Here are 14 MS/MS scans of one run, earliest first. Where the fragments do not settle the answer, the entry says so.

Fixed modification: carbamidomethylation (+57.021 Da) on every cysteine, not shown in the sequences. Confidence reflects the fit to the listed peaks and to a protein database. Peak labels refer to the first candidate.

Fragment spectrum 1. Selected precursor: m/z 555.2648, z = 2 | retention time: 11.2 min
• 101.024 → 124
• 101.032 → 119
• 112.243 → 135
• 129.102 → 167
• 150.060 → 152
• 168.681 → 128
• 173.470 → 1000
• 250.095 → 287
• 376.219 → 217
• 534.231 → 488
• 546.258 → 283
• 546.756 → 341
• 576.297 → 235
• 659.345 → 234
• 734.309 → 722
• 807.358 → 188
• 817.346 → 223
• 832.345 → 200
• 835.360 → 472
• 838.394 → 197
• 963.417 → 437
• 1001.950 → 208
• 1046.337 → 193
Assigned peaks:
m/z 376.219: y3 +TQK
m/z 576.297: y5 +AE
m/z 534.231: b4
m/z 734.309: b6 +AE
m/z 835.360: b7 +T
m/z 963.417: b8 +Q
m/z 129.102: y1-H2O
m/z 817.346: b7-H2O
m/z 807.358: a7
m/z 546.258: precursor-H2O++
m/z 546.756: precursor-NH3++
Interpretation: RFDDAETQK
Est. probability: 0.99
Chemical formula: C46H72N14O18 | Theoretical neutral mass: 1108.5149 Da | Cleavages seen: 4 of 8

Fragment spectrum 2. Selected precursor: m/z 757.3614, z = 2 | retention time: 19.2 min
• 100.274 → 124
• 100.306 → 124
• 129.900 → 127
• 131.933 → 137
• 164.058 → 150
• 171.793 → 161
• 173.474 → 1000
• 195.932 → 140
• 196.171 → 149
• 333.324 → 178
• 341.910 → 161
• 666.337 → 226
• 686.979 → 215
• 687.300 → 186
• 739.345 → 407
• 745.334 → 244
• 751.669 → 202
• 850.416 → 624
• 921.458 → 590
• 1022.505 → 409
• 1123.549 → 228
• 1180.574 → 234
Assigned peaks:
m/z 850.416: y8
m/z 921.458: y9 +A
m/z 1022.505: y10 +T
m/z 1123.549: y11 +T
m/z 1180.574: y12 +G
Interpretation: MTTGTTATEASVTSR
Est. probability: 0.90
Chemical formula: C59H104N18O26S | Theoretical neutral mass: 1512.7090 Da | Cleavages seen: 5 of 14 | Protein match: RNA polymerase II degradation factor 1 (def1, B6K1K5)

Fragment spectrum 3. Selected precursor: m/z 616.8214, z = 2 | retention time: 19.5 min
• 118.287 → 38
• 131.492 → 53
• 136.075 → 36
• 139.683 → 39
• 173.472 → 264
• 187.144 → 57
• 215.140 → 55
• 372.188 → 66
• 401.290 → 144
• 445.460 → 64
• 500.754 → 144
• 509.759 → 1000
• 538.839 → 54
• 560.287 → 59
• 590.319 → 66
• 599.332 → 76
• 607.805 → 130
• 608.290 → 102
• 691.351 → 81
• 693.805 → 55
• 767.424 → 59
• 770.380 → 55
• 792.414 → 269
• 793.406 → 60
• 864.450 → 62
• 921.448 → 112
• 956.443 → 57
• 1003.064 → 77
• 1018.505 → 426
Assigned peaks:
m/z 590.319: y5
m/z 691.351: y6 +T
m/z 792.414: y7 +T
m/z 921.448: y8 +E
m/z 1018.505: y9 +P
m/z 509.759: y9++
m/z 560.287: y10++ +T
m/z 215.140: b2 +LT
m/z 500.754: y9-H2O++
m/z 187.144: a2
m/z 607.805: precursor-H2O++
Interpretation: LTPETTNESLK
Est. probability: 0.99
Chemical formula: C52H89N13O21 | Theoretical neutral mass: 1231.6296 Da | Cleavages seen: 6 of 10 | Protein match: Uncharacterized protein (SJAG_01815, B6JYZ2)

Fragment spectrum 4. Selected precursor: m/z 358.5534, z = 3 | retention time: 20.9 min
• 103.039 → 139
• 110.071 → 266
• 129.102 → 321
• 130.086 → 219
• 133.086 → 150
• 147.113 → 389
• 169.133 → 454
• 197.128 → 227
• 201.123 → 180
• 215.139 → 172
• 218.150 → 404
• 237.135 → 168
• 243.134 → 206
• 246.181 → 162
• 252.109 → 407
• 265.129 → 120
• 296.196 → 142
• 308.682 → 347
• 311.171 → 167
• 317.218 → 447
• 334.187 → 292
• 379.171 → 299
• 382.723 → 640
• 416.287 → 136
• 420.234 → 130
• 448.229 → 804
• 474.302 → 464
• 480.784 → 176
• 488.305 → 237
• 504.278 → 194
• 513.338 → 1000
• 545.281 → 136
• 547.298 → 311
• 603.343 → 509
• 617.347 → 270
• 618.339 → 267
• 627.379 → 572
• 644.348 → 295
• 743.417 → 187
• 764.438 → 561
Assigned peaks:
m/z 147.113: y1 +K
m/z 218.150: y2 +A
m/z 317.218: y3 +V
m/z 416.287: y4 +V
m/z 513.338: y5 +P
m/z 627.379: y6 +N
m/z 764.438: y7 +H
m/z 382.723: y7++
m/z 480.784: y9++ +PV
m/z 129.102: y1-H2O
m/z 130.086: y1-NH3
m/z 201.123: y2-NH3
m/z 169.133: internal PV-CO
m/z 197.128: internal PV
m/z 237.135: internal VH
m/z 252.109: internal HN
m/z 296.196: internal PVV
m/z 311.171: internal NPV
m/z 334.187: internal PVH
m/z 448.229: internal PVHN
m/z 545.281: internal PVHNP
m/z 644.348: internal PVHNPV
m/z 110.071: imm H
Interpretation: IPVHNPVVAK
Est. probability: 0.99
Chemical formula: C50H84N14O12 | Theoretical neutral mass: 1072.6393 Da | Cleavages seen: 8 of 9 | Protein match: Elongation factor 3 (tef3, B6K119)

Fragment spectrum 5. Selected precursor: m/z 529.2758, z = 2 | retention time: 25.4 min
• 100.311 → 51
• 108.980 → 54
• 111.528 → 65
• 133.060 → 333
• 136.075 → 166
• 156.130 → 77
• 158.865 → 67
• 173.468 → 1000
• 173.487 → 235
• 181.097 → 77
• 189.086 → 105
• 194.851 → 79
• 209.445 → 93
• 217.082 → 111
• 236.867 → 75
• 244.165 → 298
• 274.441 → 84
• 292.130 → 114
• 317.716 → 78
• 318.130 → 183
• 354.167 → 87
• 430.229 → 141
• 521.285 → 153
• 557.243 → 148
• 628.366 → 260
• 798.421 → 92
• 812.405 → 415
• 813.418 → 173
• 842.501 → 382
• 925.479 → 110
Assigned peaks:
m/z 133.060: y1 +N
m/z 292.130: b2 +YQ
m/z 557.243: b5 +AGH
m/z 812.405: b8 +IAA
m/z 925.479: b9 +I
m/z 136.075: imm Y
Interpretation: YQAGHIAAIN
Est. probability: 0.90
Chemical formula: C47H72N14O14 | Theoretical neutral mass: 1056.5352 Da | Cleavages seen: 4 of 9 | Protein match: asparagine synthase (glutamine-hydrolyzing) (asn1, B6K745)
Likely interfering peptide: SETLVVADPK [z=2] - b2 217.082, y2 244.165, b3 318.130, y4 430.229, y6 628.366, y8 842.501

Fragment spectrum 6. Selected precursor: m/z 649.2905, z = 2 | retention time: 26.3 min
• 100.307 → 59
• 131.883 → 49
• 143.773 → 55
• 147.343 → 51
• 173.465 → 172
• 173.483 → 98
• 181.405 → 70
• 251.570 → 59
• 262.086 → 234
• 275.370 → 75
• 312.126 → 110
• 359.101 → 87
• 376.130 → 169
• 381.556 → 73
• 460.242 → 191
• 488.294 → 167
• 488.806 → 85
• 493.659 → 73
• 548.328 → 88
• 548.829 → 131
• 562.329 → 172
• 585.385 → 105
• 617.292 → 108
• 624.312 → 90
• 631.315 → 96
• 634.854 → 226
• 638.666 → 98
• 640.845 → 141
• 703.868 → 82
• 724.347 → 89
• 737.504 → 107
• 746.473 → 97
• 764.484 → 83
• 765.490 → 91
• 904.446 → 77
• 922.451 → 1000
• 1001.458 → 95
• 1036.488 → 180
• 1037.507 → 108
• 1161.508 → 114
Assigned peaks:
m/z 724.347: y6
m/z 922.451: y8 +PT
m/z 1036.488: y9 +N
m/z 262.086: b2 +M(ox)N
m/z 376.130: b3 +N
m/z 904.446: y8-H2O
m/z 359.101: b3-NH3
m/z 617.292: precursor-CH4SO++
Interpretation: M(ox)NNPTSDVFEK
Est. probability: 0.90
Chemical formula: C54H84N14O21S | Theoretical neutral mass: 1296.5656 Da | Cleavages seen: 3 of 10 | Protein match: O-acetylhomoserine aminocarboxypropyltransferase (met17, B6K2Z3)

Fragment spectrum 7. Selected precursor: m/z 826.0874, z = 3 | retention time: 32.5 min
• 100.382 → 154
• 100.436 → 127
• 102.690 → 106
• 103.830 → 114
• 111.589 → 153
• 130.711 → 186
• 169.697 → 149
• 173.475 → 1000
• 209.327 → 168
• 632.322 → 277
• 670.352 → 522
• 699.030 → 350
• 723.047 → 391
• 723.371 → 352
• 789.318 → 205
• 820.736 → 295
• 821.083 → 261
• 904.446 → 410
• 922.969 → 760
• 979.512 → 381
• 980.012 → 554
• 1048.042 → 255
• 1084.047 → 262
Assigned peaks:
m/z 670.352: y7
m/z 922.969: y18++
m/z 979.512: y19++ +L
m/z 1048.042: y20++ +H
m/z 699.030: y20+++
m/z 632.322: b5
m/z 980.012: y19++ iso1
Interpretation: YFAHLGSINANRPDHLPPSQGGK
Est. probability: 0.60
Alternatives: something else (confidence 0.40)

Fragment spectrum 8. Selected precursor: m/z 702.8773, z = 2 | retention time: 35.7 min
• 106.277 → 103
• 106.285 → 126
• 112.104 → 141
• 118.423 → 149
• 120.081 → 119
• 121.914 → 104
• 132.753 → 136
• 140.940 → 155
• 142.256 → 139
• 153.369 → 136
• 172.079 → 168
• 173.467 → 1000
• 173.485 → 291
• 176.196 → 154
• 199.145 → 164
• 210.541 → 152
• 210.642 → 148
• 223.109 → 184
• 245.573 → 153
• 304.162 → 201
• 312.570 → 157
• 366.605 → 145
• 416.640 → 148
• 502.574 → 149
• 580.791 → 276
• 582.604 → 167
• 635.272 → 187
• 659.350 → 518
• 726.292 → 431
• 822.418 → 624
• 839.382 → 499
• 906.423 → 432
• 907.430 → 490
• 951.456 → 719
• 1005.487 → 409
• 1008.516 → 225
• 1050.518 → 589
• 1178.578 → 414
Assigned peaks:
m/z 659.350: y6
m/z 822.418: y7 +Y
m/z 951.456: y8 +E
m/z 1050.518: y9 +V
m/z 1178.578: y10 +Q
m/z 580.791: y10-H2O++
Interpretation: LLQVEYGQEAVR
Est. probability: 0.90
Chemical formula: C62H101N17O20 | Theoretical neutral mass: 1403.7409 Da | Cleavages seen: 5 of 11 | Protein match: Proteasome subunit alpha type (pre6, B6K6H4)

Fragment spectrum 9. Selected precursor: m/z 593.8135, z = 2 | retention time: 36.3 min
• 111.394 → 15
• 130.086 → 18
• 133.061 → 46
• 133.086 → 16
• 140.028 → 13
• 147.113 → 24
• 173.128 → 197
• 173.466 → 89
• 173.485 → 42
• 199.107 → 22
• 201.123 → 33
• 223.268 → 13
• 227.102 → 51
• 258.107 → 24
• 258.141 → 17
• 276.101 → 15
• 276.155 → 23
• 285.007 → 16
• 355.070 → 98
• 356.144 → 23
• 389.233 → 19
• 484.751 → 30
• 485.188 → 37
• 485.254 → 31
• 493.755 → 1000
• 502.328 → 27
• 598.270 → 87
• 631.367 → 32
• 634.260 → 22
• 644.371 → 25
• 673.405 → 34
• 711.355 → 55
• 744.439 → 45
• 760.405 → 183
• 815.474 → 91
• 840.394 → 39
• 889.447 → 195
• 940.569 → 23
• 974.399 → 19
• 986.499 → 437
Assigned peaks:
m/z 147.113: y1 +K
m/z 276.155: y2 +E
m/z 389.233: y3 +I
m/z 502.328: y4 +L
m/z 631.367: y5 +E
m/z 760.405: y6 +E
m/z 889.447: y7 +E
m/z 986.499: y8 +P
m/z 493.755: y8++
m/z 201.123: b2 +SL
m/z 130.086: y1-NH3
m/z 258.141: y2-H2O
m/z 484.751: y8-H2O++
m/z 173.128: a2
m/z 199.107: internal PE-CO
m/z 227.102: internal PE
m/z 356.144: internal PEE
m/z 485.188: internal PEEE
m/z 598.270: internal PEEEL
m/z 711.355: internal PEEELI
m/z 485.254: y8-H2O++ iso1
Interpretation: SLPEEELIEK
Est. probability: 0.99
Chemical formula: C52H87N11O20 | Theoretical neutral mass: 1185.6129 Da | Cleavages seen: 8 of 9 | Protein match: phosphoglycerate dehydrogenase (ser3, B6K248)

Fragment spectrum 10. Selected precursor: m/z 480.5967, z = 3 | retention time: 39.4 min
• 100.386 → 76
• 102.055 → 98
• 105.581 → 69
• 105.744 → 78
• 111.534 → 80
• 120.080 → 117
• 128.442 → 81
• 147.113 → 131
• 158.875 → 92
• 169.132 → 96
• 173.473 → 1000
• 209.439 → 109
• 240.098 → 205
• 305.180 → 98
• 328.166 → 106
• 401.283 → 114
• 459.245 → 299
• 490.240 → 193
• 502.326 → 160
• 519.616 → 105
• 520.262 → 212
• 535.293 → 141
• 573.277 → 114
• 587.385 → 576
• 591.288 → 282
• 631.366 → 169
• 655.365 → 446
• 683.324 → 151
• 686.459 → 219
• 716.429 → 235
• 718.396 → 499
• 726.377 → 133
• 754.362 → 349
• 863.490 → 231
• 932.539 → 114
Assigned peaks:
m/z 147.113: y1 +K
m/z 502.326: y4 +ELL
m/z 631.366: y5 +E
m/z 718.396: y6 +S
m/z 932.539: y8 +TL
m/z 535.293: y9++ +H
m/z 240.098: b2-H2O
m/z 490.240: b4-H2O
m/z 591.288: b5-H2O
m/z 102.055: a1
Interpretation: EQIHTLSEELLK
Est. probability: 0.99
Chemical formula: C63H106N16O22 | Theoretical neutral mass: 1438.7668 Da | Cleavages seen: 6 of 11 | Protein match: 6-phosphogluconolactonase (pgl1, B6JZ01)

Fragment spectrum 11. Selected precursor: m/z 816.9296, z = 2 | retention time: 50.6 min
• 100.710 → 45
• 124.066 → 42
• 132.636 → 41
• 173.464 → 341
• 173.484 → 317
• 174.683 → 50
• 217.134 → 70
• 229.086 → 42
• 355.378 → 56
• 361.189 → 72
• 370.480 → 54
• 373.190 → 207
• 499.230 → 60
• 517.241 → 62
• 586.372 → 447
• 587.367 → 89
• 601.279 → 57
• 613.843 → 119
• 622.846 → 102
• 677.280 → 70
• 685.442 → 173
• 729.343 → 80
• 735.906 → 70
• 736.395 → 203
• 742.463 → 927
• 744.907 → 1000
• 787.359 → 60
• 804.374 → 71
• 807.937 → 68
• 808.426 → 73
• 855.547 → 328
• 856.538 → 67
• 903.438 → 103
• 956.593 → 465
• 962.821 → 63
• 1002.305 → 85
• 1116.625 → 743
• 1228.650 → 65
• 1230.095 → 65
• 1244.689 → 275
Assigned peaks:
m/z 586.372: y5
m/z 685.442: y6 +V
m/z 742.463: y7 +G
m/z 855.547: y8 +I
m/z 956.593: y9 +T
m/z 1116.625: y10 +C
m/z 1244.689: y11 +Q
m/z 622.846: y11++
m/z 744.907: y13++ +PF
m/z 517.241: b5
m/z 677.280: b6 +C
m/z 613.843: y11-H2O++
m/z 735.906: y13-H2O++
m/z 736.395: y13-NH3++
m/z 499.230: b5-H2O
m/z 807.937: precursor-H2O++
m/z 808.426: precursor-NH3++
m/z 373.190: internal PFQ
Interpretation: GSPFQCTIGVGQLIR
Est. probability: 0.99
Chemical formula: C71H117N21O21S | Theoretical neutral mass: 1631.8454 Da | Cleavages seen: 8 of 14 | Protein match: peptidylprolyl isomerase (fkh1, B6K626)

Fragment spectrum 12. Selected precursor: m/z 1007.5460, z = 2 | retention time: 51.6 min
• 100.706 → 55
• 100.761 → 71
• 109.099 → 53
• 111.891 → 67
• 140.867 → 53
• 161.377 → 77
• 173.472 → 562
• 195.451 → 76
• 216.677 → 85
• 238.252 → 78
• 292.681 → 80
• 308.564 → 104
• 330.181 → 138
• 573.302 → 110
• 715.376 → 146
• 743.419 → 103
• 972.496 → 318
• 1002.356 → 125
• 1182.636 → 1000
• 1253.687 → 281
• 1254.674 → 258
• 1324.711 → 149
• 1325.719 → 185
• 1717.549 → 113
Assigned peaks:
m/z 972.496: y9
m/z 1182.636: y11 +PL
m/z 1253.687: y12 +A
m/z 1324.711: y13 +A
m/z 330.181: b3-H2O
m/z 573.302: b6-H2O
m/z 743.419: b8-H2O
m/z 1325.719: y13 iso1
Interpretation: FTVVSGVAAPLPIANVDTDK
Est. probability: 0.60
Alternatives: something else (confidence 0.40)

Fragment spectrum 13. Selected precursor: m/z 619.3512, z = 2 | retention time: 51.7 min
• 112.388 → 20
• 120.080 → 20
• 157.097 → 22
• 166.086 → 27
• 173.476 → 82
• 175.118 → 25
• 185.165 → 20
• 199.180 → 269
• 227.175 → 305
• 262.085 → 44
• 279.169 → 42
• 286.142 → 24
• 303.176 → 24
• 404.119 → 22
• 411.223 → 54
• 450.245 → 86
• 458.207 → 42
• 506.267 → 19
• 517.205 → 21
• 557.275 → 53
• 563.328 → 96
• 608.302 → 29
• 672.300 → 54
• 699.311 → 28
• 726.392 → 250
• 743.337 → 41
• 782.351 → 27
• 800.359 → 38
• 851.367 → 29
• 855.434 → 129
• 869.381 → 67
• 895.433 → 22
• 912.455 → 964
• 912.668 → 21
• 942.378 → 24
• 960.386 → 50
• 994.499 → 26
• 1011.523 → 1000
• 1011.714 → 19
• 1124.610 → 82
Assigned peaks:
m/z 175.118: y1 +R
m/z 303.176: y2 +Q
m/z 450.245: y3 +F
m/z 563.328: y4 +L
m/z 726.392: y5 +Y
m/z 855.434: y6 +E
m/z 912.455: y7 +G
m/z 1011.523: y8 +V
m/z 506.267: y8++
m/z 1124.610: y9 +L
m/z 227.175: b2 +IL
m/z 895.433: y7-NH3
m/z 994.499: y8-NH3
m/z 199.180: a2
m/z 157.097: internal VG
m/z 120.080: imm F
Interpretation: ILVGEYLFQR
Est. probability: 0.99
Chemical formula: C59H92N14O15 | Theoretical neutral mass: 1236.6867 Da | Cleavages seen: 9 of 9

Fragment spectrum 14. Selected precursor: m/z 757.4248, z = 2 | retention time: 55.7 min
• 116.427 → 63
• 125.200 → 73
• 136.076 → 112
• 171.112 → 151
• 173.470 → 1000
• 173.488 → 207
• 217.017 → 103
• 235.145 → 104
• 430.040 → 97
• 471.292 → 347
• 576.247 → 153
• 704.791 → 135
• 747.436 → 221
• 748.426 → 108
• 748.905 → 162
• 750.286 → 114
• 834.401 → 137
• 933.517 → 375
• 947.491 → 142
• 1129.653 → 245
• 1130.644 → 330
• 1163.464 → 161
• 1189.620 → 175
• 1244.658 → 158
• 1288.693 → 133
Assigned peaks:
m/z 471.292: y5
m/z 747.436: y7 +YL
m/z 933.517: y8 +W
m/z 1129.653: y10 +PV
m/z 1244.658: y11 +D
m/z 171.112: b2 +VA
m/z 748.426: precursor-H2O++
m/z 748.905: precursor-NH3++
m/z 136.076: imm Y
Interpretation: VAVDPVWYLPGVAK
Est. probability: 0.90
Chemical formula: C74H112N16O18 | Theoretical neutral mass: 1512.8341 Da | Cleavages seen: 6 of 13 | Protein match: GTP cyclohydrolase II (urg1, B6K7J7)

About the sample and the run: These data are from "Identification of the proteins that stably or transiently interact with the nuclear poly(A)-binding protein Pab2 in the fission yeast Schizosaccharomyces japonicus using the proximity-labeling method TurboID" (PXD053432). Organism: Schizosaccharomyces japonicus. Sample conditions: material: vegetative cells; genotype: Pab2-TurboID fusion; treatment: bait: Pab2-TurboID proximity labeling; extract: streptavidin enrichment of biotinylated proteins. Protein digestion was performed with trypsin. Spectra were acquired by HCD fragmentation; the instrument was Orbitrap Fusion.